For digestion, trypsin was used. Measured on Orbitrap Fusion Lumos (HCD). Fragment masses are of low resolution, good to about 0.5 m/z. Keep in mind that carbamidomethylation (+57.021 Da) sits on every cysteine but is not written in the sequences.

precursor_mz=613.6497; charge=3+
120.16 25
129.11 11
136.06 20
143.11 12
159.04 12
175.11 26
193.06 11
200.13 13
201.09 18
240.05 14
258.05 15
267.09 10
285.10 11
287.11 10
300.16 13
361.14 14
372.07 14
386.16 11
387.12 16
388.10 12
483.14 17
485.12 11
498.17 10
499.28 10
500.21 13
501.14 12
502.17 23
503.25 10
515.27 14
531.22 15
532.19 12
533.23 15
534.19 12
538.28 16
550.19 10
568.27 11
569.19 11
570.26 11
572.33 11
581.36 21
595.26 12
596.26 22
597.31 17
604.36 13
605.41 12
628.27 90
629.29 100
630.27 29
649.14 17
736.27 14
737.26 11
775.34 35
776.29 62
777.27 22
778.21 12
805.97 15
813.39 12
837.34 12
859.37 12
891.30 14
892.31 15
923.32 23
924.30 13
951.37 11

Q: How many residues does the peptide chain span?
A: The peptide is 16 residues long.

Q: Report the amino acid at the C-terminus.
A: The residue is arginine (R).

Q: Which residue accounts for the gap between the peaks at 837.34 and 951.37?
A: The residue matching the gap of 114.03 is asparagine (N), residue mass 114.04.

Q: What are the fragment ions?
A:
| m/z | ion |
|---|---|
| 175.11 | y1 +R |
| 502.17 | y4 +PTE |
| 649.14 | y5 +F |
| 736.27 | y6 +S |
| 837.34 | y7 +T |
| 951.37 | y8 +N |
| 533.23 | y9++ +L |
| 258.05 | b2 +EQ |
| 775.34 | b7 |
| 287.11 | y2-NH3 |
| 240.05 | b2-H2O |
| 500.21 | b4-H2O |
| 387.12 | b3-H2O or y3-H2O |
| 120.16 | F immonium |
| 503.25 | y4 13C |

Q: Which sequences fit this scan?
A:
  EQFISGILNTSFPTER, 99%

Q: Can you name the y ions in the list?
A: y1, y4, y5, y6, y7, y8 and y9.

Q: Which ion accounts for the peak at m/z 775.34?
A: Ion b7 is the peak at m/z 775.34: the first 7 residues (EQFISGI), charge 1+.

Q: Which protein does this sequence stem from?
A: Dystonin-like (A0A913WYD5), residues 8955 to 8970.